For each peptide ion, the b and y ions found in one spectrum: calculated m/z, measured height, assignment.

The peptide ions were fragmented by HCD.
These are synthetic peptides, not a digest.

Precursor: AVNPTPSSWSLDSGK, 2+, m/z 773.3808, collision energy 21
#1 [171.113,14%] [b2]
#2 [204.134,1%] [y2]
#3 [285.156,42%] [b3]
#4 [291.166,3%] [y3]
#5 [382.208,2%] [b4]
#6 [406.193,2%] [y4]
#7 [483.256,15%] [b5]
#8 [532.256,5%] [y10 2+]
#9 [582.780,3%] [y11 2+]
#10 [606.309,3%] [y6]
#11 [631.307,43%] [y12 2+]
#12 [688.328,100%] [y13 2+]
#13 [737.862,1%] [y14 2+]
#14 [792.389,2%] [y7]
#15 [879.421,1%] [y8]
#16 [1063.505,36%] [y10]
#17 [1164.553,3%] [y11]
#18 [1261.606,45%] [y12]
#19 [1375.649,4%] [y13]

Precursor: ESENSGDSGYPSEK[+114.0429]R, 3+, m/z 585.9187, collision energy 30
#1 [175.119,3%] [y1]
#2 [217.082,2%] [b2]
#3 [365.696,77%] [y5 2+]
#4 [417.257,6%] [y2]
#5 [447.227,3%] [y6 2+]
#6 [519.254,1%] [y8 2+]
#7 [546.299,5%] [y3]
#8 [547.199,1%] [b5]
#9 [605.278,2%] [y10 2+]
#10 [633.331,20%] [y4]
#11 [648.794,4%] [y11 2+]
#12 [705.816,2%] [y12 2+]
#13 [719.248,2%] [b7]
#14 [730.384,100%] [y5]
#15 [863.301,7%] [b9]
#16 [893.448,3%] [y6]
#17 [950.469,4%] [y7]
#18 [1026.365,1%] [b10]
#19 [1037.501,2%] [y8]

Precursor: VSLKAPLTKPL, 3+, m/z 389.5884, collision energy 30
#1 [132.102,3%] [y1]
#2 [187.108,8%] [b2]
#3 [229.155,100%] [y2]
#4 [298.692,3%] [b6 2+]
#5 [334.721,11%] [y6 2+]
#6 [355.234,1%] [b7 2+]
#7 [357.250,9%] [y3]
#8 [370.239,1%] [y7 2+]
#9 [428.287,2%] [b4]
#10 [434.287,10%] [y8 2+]
#11 [458.297,10%] [y4]
#12 [490.829,2%] [y9 2+]
#13 [499.324,9%] [b5]
#14 [534.345,9%] [y10 2+]
#15 [571.381,4%] [y5]
#16 [596.377,2%] [b6]
#17 [668.434,26%] [y6]
#18 [739.471,12%] [y7]
#19 [867.566,4%] [y8]

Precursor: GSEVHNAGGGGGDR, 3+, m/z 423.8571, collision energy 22
#1 [145.061,33%] [b2]
#2 [175.119,11%] [y1]
#3 [202.598,13%] [y4 2+]
#4 [231.109,29%] [y5 2+]
#5 [259.620,26%] [y6 2+]
#6 [274.103,5%] [b3]
#7 [288.130,11%] [y7 2+]
#8 [312.640,3%] [b6 2+]
#9 [323.649,1%] [y8 2+]
#10 [347.167,22%] [y3]
#11 [348.159,12%] [b7 2+]
#12 [376.670,10%] [b8 2+]
#13 [404.189,44%] [y4]
#14 [405.180,27%] [b9 2+]
#15 [449.200,39%] [y10 2+]
#16 [461.210,37%] [y5]
#17 [462.202,10%] [b11 2+]
#18 [498.734,69%] [y11 2+]
#19 [510.231,6%] [b5]
#20 [518.232,59%] [y6]
#21 [563.255,100%] [y12 2+]
#22 [575.253,59%] [y7]
#23 [606.771,6%] [y13 2+]
#24 [624.274,7%] [b6]
#25 [646.290,12%] [y8]
#26 [695.311,11%] [b7]
#27 [752.332,15%] [b8]
#28 [760.333,15%] [y9]
#29 [809.354,8%] [b9]